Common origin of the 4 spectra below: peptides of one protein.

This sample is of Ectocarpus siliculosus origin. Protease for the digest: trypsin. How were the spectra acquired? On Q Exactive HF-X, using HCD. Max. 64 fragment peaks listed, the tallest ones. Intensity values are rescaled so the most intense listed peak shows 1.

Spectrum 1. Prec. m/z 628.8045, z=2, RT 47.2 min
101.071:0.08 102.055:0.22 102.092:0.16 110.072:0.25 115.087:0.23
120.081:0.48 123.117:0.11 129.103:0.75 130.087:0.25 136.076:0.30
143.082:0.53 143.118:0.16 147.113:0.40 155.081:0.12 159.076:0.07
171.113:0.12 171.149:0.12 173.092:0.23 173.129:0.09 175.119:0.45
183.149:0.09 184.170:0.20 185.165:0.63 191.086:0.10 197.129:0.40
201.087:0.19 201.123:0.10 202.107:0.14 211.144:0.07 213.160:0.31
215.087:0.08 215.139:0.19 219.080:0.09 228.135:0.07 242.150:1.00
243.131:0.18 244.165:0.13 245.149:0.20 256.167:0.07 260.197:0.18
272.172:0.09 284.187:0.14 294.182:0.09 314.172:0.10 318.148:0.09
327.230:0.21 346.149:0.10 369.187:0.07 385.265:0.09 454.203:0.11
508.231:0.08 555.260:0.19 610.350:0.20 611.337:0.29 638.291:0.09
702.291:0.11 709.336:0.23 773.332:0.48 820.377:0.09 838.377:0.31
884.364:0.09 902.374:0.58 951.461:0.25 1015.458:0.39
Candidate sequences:
  AAVLEAM[Oxidation]TC[Carbamidomethyl]FK	0.99
Peaks accounted for: b3 = 242.150, y1-18 = 129.103, y7 = 902.374, b2 = 143.082, immonium F = 120.081, y6 = 773.332, y1 = 147.113, y8 = 1015.458, y7-64 = 838.377, y8-64 = 951.461, y1-17 = 130.087, y6-64 = 709.336, a2 = 115.087, immonium E = 102.055, y4 = 555.260, y5 = 702.291, int(LEA) = 314.172, y7-18 = 884.364, y2 = 294.182, y8(2+) = 508.231

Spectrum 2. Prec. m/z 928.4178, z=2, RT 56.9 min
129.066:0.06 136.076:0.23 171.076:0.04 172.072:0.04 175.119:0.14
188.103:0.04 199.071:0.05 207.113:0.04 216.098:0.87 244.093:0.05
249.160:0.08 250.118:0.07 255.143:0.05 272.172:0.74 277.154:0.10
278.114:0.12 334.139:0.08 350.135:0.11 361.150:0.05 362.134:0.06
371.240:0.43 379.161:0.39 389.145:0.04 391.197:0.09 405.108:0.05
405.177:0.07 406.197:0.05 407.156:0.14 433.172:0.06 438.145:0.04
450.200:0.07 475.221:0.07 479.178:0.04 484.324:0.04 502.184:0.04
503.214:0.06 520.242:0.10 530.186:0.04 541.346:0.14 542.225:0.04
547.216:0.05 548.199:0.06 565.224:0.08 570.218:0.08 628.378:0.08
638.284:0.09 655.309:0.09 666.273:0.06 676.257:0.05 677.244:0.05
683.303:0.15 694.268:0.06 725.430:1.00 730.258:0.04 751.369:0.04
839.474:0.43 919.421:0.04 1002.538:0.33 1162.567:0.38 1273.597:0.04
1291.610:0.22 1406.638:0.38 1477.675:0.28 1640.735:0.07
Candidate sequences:
  TNYADEC[Carbamidomethyl]YNPSGIVPR	0.99
Peaks accounted for: y7 = 725.430, b2 = 216.098, y2 = 272.172, y8 = 839.474, y3 = 371.240, b3 = 379.161, y12 = 1406.638, y10 = 1162.567, y9 = 1002.538, y13 = 1477.675, immonium Y = 136.076, y11 = 1291.610, y1 = 175.119, y5 = 541.346, int(NY) = 278.114, int(YAD) = 350.135, y6 = 628.378, b5 = 565.224, int(NY-28) = 250.118, b4 = 450.200, y14 = 1640.735, b6 = 694.268, b3-17 = 362.134, b4-17 = 433.172, b5-17 = 548.199, a6 = 666.273, b6-18 = 676.257, b2-17 = 199.071, int(DEC[Carbamidomethyl]) = 405.108, b3-18 = 361.150, b6-17 = 677.244, b5-18 = 547.216, y2-17 = 255.143, y4 = 484.324, precursor-18(2+) = 919.421, a2 = 188.103, int(C[Carbamidomethyl]YN) = 438.145, y11-18 = 1273.597, int(YADE) = 479.178

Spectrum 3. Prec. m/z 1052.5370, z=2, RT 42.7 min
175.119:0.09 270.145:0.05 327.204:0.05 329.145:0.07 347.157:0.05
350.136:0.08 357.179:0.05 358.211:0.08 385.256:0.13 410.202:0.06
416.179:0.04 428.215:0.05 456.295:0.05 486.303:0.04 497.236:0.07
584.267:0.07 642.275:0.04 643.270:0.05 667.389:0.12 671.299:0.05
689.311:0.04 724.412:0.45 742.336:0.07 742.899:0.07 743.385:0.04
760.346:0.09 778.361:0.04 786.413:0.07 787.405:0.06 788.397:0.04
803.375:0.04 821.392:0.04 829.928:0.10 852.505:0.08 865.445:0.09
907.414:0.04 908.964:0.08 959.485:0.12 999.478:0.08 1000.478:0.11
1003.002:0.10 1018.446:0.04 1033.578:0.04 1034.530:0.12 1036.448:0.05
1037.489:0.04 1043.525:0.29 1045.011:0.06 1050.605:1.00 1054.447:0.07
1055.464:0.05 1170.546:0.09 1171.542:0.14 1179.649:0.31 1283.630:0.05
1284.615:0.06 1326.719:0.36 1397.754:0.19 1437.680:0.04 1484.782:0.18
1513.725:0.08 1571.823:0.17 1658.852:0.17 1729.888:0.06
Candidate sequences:
  VSTSASSSAFEPTKGPNAPLR	0.99
Peaks accounted for: y10 = 1050.605, y7 = 724.412, y12 = 1326.719, y11 = 1179.649, precursor-18(2+) = 1043.525, y13 = 1397.754, y14 = 1484.782, y16 = 1658.852, y15 = 1571.823, y3 = 385.256, y6 = 667.389, y19(2+) = 959.485, y20(2+) = 1003.002, y16(2+) = 829.928, y1 = 175.119, b9-18 = 760.346, y17(2+) = 865.445, y18(2+) = 908.964, y8 = 852.505, y15(2+) = 786.413, y14(2+) = 742.899, y17 = 1729.888, y4 = 456.295, b4-18 = 357.179, b5-18 = 428.215, b3-18 = 270.145, int(PTK) = 327.204, int(STSA) = 347.157, b8-18 = 689.311, y10-17 = 1033.578, b9 = 778.361, b10-18 = 907.414, b15 = 1437.680
Probably co-isolated: EGYLQTQIGNPDGEDKPNK/2 at m/z 1052.00, with b3 = 350.136, y3 = 358.211, y4 = 486.303, y9 = 999.478, y11 = 1170.546, y12 = 1283.630

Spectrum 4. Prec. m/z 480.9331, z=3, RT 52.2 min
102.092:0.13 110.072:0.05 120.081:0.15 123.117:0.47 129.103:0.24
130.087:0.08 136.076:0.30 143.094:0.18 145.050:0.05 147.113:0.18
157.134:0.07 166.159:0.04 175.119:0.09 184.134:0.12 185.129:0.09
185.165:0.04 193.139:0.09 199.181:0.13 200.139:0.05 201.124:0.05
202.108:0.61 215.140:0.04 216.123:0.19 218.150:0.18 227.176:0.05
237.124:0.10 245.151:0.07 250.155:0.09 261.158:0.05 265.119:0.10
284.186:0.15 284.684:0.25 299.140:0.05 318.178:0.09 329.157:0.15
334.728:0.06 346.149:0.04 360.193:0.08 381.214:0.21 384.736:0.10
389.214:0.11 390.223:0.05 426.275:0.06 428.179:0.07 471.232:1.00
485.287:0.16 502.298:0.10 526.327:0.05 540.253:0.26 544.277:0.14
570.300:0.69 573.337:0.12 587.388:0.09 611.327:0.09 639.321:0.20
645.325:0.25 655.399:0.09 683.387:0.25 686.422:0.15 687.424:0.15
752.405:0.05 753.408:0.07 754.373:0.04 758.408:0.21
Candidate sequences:
  RAGADVILTYYAK	0.99
Peaks accounted for: b5 = 471.232, b6 = 570.300, immonium Y = 136.076, y5 = 645.325, b7 = 683.387, y1-18 = 129.103, y6 = 758.408, y3 = 381.214, y2 = 218.150, y1 = 147.113, y4 = 544.277, y1-17 = 130.087, int(TYY) = 428.179, y2-17 = 201.124, b8-17(2+) = 390.223, y2-18 = 200.139
Probably co-isolated: RGDPNVIIALAGNK/3 at m/z 479.94, with y2 = 261.158, y3 = 318.178, b3 = 329.157, y4 = 389.214, y5 = 502.298, b5 = 540.253, y6 = 573.337, b6 = 639.321, y7 = 686.422, b7 = 752.405

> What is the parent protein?
Delta-aminolevulinic acid dehydratase (ALAD, D8LEC7).

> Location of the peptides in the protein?
VSTSASSSAFEPTKGPNAPLR (56-76), TNYADECYNPSGIVPR (170-185), AAVLEAMTCFK (377-387), RAGADVILTYYAK (388-400).

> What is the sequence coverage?
61 of 412 residues covered (15%).